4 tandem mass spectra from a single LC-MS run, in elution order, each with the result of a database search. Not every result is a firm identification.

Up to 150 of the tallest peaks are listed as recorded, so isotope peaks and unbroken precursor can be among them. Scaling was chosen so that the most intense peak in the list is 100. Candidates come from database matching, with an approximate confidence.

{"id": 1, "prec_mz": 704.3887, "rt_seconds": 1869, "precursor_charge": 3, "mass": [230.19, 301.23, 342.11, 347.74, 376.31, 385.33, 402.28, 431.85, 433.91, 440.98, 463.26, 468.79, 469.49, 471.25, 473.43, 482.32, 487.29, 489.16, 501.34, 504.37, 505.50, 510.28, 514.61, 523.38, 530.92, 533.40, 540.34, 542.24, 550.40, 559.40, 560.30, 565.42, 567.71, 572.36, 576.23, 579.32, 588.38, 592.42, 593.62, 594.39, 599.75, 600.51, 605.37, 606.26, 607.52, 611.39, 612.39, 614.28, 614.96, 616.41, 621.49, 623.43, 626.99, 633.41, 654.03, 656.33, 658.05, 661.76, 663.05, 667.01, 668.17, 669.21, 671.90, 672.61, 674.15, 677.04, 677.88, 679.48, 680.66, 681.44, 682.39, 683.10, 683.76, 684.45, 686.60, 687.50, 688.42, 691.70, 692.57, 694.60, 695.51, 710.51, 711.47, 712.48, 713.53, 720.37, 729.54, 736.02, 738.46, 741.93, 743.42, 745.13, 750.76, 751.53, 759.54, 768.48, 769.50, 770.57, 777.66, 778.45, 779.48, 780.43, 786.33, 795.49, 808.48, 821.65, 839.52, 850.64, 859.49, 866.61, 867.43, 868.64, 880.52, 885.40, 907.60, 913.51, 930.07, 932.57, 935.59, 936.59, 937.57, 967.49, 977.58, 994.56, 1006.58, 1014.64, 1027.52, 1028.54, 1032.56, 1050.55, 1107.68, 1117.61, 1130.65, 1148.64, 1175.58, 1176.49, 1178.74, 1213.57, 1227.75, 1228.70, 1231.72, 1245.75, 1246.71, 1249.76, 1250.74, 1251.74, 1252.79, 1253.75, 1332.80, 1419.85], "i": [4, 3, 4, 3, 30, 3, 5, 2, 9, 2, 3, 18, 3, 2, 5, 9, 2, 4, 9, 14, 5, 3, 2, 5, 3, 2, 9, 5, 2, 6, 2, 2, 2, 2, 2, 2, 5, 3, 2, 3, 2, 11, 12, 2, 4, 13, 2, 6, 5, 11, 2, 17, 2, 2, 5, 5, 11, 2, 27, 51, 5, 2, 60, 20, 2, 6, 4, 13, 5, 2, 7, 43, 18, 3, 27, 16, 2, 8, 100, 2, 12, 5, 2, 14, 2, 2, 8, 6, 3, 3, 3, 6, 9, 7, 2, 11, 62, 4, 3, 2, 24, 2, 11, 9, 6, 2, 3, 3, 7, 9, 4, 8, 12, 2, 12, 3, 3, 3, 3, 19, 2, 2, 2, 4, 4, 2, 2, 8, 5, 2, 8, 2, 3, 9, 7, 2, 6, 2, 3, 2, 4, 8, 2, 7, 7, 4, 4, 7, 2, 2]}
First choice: [+229.1629]-PAAAATGPPPGNTSSTQK[+229.1629] (prob. 0.99)
Assignments: 376.31 = y1 | 504.37 = y2 | 605.37 = y3 | 692.57 = y4 | 779.48 = y5 | 880.52 = y6 | 994.56 = y7 | 1148.64 = y9 | 1245.75 = y10 | 623.43 = y10 2+ | 671.90 = y11 2+ | 750.76 = y13 2+ | 786.33 = y14 2+ | 540.34 = b4 | 611.39 = b5 | 712.48 = b6 | 769.50 = b7 | 866.61 = b8 | 433.91 = b8 2+ | 482.32 = b9 2+ | 1117.61 = b11 | 1231.72 = b12 | 616.41 = b12 2+ | 1332.80 = b13 | 667.01 = b13 2+ | 868.64 = b17 2+ | 588.38 = y3-NH3 | 663.05 = y11-H2O 2+ | 658.05 = b13-H2O 2+ | 795.49 = b16-H2O 2+ | 505.50 = y2 13C | 606.26 = y3 13C | 612.39 = b5 13C | 713.53 = b6 13C | 770.57 = b7 13C | 780.43 = y5 13C | 867.43 = b8 13C | 1246.71 = y10 13C

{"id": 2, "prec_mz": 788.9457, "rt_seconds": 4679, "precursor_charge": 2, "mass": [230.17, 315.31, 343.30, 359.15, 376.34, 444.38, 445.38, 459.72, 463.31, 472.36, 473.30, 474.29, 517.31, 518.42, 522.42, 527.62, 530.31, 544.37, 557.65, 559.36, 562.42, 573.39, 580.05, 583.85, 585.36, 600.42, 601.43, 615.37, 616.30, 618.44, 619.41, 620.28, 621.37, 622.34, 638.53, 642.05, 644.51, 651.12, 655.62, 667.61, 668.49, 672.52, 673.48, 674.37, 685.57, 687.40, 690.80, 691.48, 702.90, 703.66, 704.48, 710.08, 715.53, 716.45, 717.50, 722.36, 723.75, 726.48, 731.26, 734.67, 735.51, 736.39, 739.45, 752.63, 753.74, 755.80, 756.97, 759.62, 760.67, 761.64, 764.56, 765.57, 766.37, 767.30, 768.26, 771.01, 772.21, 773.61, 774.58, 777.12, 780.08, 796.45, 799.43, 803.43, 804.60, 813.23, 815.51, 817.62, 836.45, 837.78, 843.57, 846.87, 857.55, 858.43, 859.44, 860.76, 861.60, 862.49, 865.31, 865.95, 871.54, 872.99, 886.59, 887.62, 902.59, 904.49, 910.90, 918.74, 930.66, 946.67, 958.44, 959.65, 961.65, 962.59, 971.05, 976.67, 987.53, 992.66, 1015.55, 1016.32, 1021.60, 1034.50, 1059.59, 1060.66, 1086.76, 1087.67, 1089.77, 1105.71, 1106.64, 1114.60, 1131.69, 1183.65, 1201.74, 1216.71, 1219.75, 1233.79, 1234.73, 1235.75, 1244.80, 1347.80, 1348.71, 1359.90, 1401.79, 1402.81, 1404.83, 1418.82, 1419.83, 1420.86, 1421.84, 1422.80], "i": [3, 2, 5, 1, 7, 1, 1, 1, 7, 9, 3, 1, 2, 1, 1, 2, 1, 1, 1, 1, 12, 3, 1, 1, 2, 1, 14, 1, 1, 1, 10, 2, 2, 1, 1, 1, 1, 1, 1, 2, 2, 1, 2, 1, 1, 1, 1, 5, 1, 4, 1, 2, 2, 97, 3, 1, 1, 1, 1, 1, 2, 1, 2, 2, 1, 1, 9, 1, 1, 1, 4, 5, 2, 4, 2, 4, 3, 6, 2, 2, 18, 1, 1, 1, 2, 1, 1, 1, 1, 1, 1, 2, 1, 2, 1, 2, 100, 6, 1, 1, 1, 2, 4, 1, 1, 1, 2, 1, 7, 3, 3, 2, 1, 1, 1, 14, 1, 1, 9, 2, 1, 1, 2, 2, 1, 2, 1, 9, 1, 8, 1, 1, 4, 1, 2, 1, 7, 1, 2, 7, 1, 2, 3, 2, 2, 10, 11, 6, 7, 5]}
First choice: [+229.1629]-LEEN[+0.9840]GIEVSK[+229.1629] (prob. 0.99)
Assignments: 376.34 = y1 | 463.31 = y2 | 562.42 = y3 | 691.48 = y4 | 861.60 = y6 | 976.67 = y7 | 1105.71 = y8 | 1234.73 = y9 | 343.30 = b1 | 472.36 = b2 | 601.43 = b3 | 716.45 = b4 | 886.59 = b6 | 1015.55 = b7 | 1114.60 = b8 | 1201.74 = b9 | 673.48 = y4-H2O | 315.31 = a1 | 573.39 = a3 | 780.08 = precursor-H2O 2+ | 473.30 = b2 13C | 674.37 = y4-H2O 13C | 717.50 = b4 13C | 862.49 = y6 13C | 887.62 = b6 13C | 1106.64 = y8 13C | 1235.75 = y9 13C

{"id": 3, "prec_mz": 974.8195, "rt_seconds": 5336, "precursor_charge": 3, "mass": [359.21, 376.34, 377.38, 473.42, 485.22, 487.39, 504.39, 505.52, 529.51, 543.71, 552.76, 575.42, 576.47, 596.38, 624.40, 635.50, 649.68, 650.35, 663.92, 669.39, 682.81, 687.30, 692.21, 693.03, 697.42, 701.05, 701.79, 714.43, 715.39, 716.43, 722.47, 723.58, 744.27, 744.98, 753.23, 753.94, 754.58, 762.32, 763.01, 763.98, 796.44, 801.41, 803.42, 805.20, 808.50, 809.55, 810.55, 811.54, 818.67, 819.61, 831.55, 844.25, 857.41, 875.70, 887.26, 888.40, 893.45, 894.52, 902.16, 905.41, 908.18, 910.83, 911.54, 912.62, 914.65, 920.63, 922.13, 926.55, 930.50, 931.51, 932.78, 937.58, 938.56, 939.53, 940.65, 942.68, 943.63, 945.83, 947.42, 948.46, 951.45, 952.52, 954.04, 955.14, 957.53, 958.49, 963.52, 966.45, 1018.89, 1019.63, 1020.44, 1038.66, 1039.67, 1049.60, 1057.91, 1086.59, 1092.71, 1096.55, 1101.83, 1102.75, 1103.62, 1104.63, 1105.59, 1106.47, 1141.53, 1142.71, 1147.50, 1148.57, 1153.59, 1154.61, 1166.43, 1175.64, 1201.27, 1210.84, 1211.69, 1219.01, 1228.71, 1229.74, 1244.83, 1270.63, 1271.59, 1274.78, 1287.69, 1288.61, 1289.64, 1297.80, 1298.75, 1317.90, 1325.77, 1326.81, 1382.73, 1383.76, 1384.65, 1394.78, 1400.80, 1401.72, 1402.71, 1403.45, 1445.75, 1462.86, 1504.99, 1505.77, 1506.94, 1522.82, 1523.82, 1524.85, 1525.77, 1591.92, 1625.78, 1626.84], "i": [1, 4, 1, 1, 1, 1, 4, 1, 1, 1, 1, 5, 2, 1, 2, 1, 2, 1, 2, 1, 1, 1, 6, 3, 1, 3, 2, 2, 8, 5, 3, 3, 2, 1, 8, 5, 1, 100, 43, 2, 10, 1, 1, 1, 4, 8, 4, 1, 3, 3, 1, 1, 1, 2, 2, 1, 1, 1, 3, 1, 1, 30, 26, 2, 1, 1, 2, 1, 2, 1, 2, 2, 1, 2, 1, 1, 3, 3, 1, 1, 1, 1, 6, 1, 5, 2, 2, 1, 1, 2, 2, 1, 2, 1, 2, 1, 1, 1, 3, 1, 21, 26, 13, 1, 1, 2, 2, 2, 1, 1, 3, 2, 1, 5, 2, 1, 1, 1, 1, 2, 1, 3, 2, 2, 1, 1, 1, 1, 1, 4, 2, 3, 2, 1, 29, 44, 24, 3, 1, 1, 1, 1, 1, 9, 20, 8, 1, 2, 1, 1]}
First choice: [+229.1629]-SPDSVN[+0.9840]GSEPSIPQSGDTQSFAQK[+229.1629] (prob. 0.90)
Assignments: 376.34 = y1 | 504.39 = y2 | 575.42 = y3 | 722.47 = y4 | 809.55 = y5 | 937.58 = y6 | 1210.84 = y9 | 1522.82 = y12 | 762.32 = y12 2+ | 818.67 = y13 2+ | 910.83 = y15 2+ | 1104.63 = y19 2+ | 715.39 = b5 | 1103.62 = b9 | 1287.69 = b11 | 1400.80 = b12 | 701.05 = b12 2+ | 957.53 = b8-NH3 | 1382.73 = b12-H2O | 1383.76 = b12-NH3 | 377.38 = y1 13C | 505.52 = y2 13C | 576.47 = y3 13C | 716.43 = b5 13C | 810.55 = y5 13C | 938.56 = y6 13C | 958.49 = b8-NH3 13C | 1211.69 = y9 13C | 1288.61 = b11 13C | 1384.65 = b12-NH3 13C

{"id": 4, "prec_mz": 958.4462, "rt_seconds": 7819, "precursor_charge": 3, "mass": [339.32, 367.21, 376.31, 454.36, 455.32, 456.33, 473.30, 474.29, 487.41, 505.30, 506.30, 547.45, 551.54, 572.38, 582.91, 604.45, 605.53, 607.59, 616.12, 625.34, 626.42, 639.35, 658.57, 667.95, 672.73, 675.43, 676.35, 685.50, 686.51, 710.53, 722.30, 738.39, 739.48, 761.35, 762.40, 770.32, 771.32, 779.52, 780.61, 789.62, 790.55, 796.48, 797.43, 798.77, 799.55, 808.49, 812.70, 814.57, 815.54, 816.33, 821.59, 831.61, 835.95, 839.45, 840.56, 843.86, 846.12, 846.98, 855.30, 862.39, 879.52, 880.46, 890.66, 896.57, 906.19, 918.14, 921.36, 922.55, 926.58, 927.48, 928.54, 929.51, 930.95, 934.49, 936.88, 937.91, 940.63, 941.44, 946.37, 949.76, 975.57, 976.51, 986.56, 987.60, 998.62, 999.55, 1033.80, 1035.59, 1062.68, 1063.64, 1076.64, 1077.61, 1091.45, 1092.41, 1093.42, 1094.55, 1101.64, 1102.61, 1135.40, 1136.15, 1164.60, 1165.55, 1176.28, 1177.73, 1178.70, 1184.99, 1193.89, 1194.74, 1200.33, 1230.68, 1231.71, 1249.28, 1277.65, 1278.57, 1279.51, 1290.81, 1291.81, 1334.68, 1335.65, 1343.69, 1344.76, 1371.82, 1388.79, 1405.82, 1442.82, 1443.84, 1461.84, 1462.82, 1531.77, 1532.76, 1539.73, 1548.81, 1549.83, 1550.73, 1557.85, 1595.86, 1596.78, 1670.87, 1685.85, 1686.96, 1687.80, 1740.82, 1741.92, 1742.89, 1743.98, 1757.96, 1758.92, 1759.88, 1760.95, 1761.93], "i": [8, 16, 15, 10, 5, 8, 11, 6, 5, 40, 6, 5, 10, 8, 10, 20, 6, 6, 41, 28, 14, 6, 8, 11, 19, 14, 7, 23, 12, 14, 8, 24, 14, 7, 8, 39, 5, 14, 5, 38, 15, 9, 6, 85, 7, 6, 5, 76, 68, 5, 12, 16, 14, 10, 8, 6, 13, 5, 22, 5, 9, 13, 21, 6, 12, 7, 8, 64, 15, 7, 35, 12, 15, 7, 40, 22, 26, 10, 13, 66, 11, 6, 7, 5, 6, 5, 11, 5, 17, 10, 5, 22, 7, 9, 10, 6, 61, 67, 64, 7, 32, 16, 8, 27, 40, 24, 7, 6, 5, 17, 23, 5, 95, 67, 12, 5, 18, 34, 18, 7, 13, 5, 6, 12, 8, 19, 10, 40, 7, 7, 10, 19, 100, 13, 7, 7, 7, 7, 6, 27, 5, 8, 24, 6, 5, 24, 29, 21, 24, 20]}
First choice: [+229.1629]-DC[+57.0215]QESDEALGPTM[+15.9949]MSWNAVEK[+229.1629] as its M+1 isotope (prob. 0.65); alternatively [+229.1629]-DC[+57.0215]QESDEALGPTMM[+15.9949]SWNAVEK[+229.1629] as its M+1 isotope (prob. 0.30)
The peaks do not settle the modification site.
Assignments under the best match: 376.31 = y1 | 604.45 = y3 | 675.43 = y4 | 789.62 = y5 | 975.57 = y6 | 1062.68 = y7 | 770.32 = y11 2+ | 1595.86 = y12 | 798.77 = y12 2+ | 855.30 = y13 2+ | 890.66 = y14 2+ | 505.30 = b2 | 762.40 = b4 | 1093.42 = b7 | 1164.60 = b8 | 1277.65 = b9 | 1334.68 = b10 | 667.95 = b10 2+ | 906.19 = b14 2+ | 949.76 = b15 2+ | 1135.40 = b18 2+ | 1249.28 = b20 2+ | 831.61 = b13-H2O 2+ | 940.63 = b15-H2O 2+ | 1184.99 = y19 2+ or b19 2+ | 506.30 = b2 13C | 605.53 = y3 13C | 676.35 = y4 13C | 790.55 = y5 13C | 976.51 = y6 13C | 1063.64 = y7 13C | 1094.55 = b7 13C | 1165.55 = b8 13C | 1278.57 = b9 13C | 1335.65 = b10 13C | 1596.78 = y12 13C

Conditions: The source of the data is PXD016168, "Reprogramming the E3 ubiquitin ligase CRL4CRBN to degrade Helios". Sample source (organism): Homo sapiens. The sample: run type: fraction series; strain: Jurkat; material: cells; health: T-cell acute lymphoblastic leukemia cell line; time: 4 hours; tmt channels: vehicle (DMSO) x3, ALV1 1 µM, ALV2 1 µM; fraction: 15. Peptides were generated by digestion with trypsin. The peptide ions were fragmented by CID; the mass spectrometer was Orbitrap Fusion Lumos. Fragment m/z values are accurate only to about 0.5.